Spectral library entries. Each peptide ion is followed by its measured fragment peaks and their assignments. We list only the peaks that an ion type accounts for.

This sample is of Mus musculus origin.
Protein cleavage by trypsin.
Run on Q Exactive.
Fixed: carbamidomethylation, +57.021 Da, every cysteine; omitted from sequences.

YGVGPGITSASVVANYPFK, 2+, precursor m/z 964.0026
* 136.0759 -> 126 <immonium Y>;
* 147.1128 -> 62 <y1>;
* 155.0815 -> 175 <GP internal>;
* 212.1031 -> 168 <GPG internal>;
* 217.1336 -> 108 <PF-CO internal>;
* 221.0923 -> 133 <b2>;
* 245.1284 -> 93 <PF internal>;
* 268.1656 -> 114 <PGI internal>;
* 294.1812 -> 89 <y2>;
* 325.1870 -> 117 <GPGI internal>;
* 369.2134 -> 86 <PGIT internal>;
* 377.1815 -> 53 <b4>;
* 391.2338 -> 603 <y3>;
* 503.2607 -> 59 <a6>;
* 513.2423 -> 93 <b6-H2O>;
* 527.2822 -> 51 <PGITSA internal>;
* 531.2562 -> 47 <b6>;
* 536.2847 -> 49 <y4-H2O>;
* 554.2968 -> 265 <y4>;
* 616.3464 -> 176 <a7>;
* 626.3298 -> 189 <b7-H2O>;
* 644.3400 -> 85 <b7>;
* 668.3408 -> 188 <y5>;
* 739.3770 -> 344 <y6>;
* 775.9152 -> 132 <y15++>;
* 838.4463 -> 326 <y7>;
* 937.5117 -> 104 <y8>;
* 1024.5458 -> 377 <y9>;
* 1095.5850 -> 216 <y10>;
* 1182.6163 -> 402 <y11>;
* 1266.6461 -> 66 <y12-NH3>;
* 1283.6646 -> 999 <y12>;
* 1396.7539 -> 79 <y13>;
* 1453.7733 -> 118 <y14>;
* 1550.8293 -> 136 <y15>;
* 1607.8457 -> 67 <y16>;
* 1608.8463 -> 106 <y16 13C>
Confidence: 99%

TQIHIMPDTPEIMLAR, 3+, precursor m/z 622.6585
* 158.0928 -> 26 <y1-NH3>;
* 175.1192 -> 245 <y1>;
* 181.0975 -> 24 <TP-H2O internal>;
* 199.1078 -> 276 <TP internal>;
* 212.1030 -> 27 <b2-H2O>;
* 213.0870 -> 151 <b2-NH3>;
* 215.1388 -> 35 <EI-CO internal>;
* 217.0818 -> 41 <DT internal>;
* 217.1369 -> 92 <IM-CO internal>;
* 223.1553 -> 107 <IH-CO internal>;
* 227.1027 -> 455 <PE internal>;
* 229.1295 -> 45 <y2-NH3>;
* 230.1135 -> 151 <b2>;
* 242.1501 -> 28 <QI internal>;
* 243.1339 -> 104 <EI internal>;
* 245.1322 -> 44 <IM internal>;
* 246.1558 -> 106 <y2>;
* 251.1504 -> 201 <IH internal>;
* 296.1239 -> 47 <PDT-H2O internal>;
* 314.1352 -> 188 <PDT internal>;
* 340.1862 -> 139 <PEI internal>;
* 342.2126 -> 30 <y3-NH3>;
* 343.1981 -> 44 <b3>;
* 359.2398 -> 315 <y3>;
* 364.2344 -> 130 <IHI internal>;
* 382.1897 -> 44 <HIM internal>;
* 406.2278 -> 42 <y7-H2O++>;
* 415.2334 -> 402 <y7++>;
* 429.2511 -> 30 <IMLA internal>;
* 452.2624 -> 130 <a4>;
* 480.2562 -> 663 <b4>;
* 490.2806 -> 733 <y4>;
* 565.3469 -> 166 <a5>;
* 575.3279 -> 49 <b5-H2O>;
* 593.3405 -> 714 <b5>;
* 603.3645 -> 994 <y5>;
* 637.3200 -> 33 <y11++>;
* 696.3870 -> 100 <a6>;
* 714.3962 -> 178 <y6-H2O>;
* 724.3812 -> 642 <b6>;
* 732.4069 -> 741 <y6>;
* 829.4597 -> 999 <y7>;
* 930.5051 -> 36 <y8>;
* 936.4611 -> 228 <b8>;
* 1019.4983 -> 144 <b9-H2O>;
* 1037.5092 -> 113 <b9>;
* 1038.5114 -> 139 <b9 13C>;
* 1124.5762 -> 41 <y10-H2O>;
* 1142.5865 -> 40 <y10>
Confidence: 99%

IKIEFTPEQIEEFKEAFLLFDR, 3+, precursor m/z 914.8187
* 175.1195 -> 181 <y1>;
* 215.1395 -> 112 <IE-CO internal>;
* 242.1865 -> 419 <b2>;
* 243.1343 -> 159 <IE internal>;
* 355.1616 -> 439 <PEQ internal>;
* 355.2722 -> 162 <b3>;
* 437.2154 -> 209 <y3>;
* 468.2445 -> 148 <PEQI internal>;
* 550.2980 -> 139 <y4>;
* 810.4542 -> 230 <y6>;
* 881.4901 -> 500 <y7>;
* 892.9740 -> 148 <y14++>;
* 1006.0108 -> 999 <y16++>;
* 1010.5323 -> 390 <y8>;
* 1056.5463 -> 182 <y17++>;
* 1138.6304 -> 490 <y9>;
* 1194.5873 -> 161 <y19++>;
* 1251.1331 -> 446 <y20++>;
* 1285.6942 -> 245 <y10>;
* 1543.7831 -> 351 <y12>;
* 1544.7854 -> 488 <y12 13C>;
* 2011.0240 -> 220 <y16>
Confidence: 99%

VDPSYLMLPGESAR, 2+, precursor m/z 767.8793
* 136.0756 -> 244 <immonium Y>;
* 167.0815 -> 57 <PS-H2O internal>;
* 175.1192 -> 153 <y1>;
* 185.0922 -> 131 <PS internal>;
* 223.1084 -> 36 <SY-CO internal>;
* 251.1028 -> 40 <SY internal>;
* 330.1440 -> 164 <PSY-H2O internal>;
* 333.1875 -> 46 <y3>;
* 348.1549 -> 275 <PSY internal>;
* 408.1929 -> 49 <YLM internal>;
* 461.2394 -> 80 <PSYL internal>;
* 592.2813 -> 75 <PSYLM internal>;
* 616.3046 -> 999 <y6>;
* 729.3887 -> 454 <y7>;
* 860.4284 -> 693 <y8>;
* 973.5105 -> 470 <y9>;
* 1136.5800 -> 185 <y10>;
* 1223.6157 -> 81 <y11>;
* 1320.6692 -> 57 <y12>
Confidence: 99%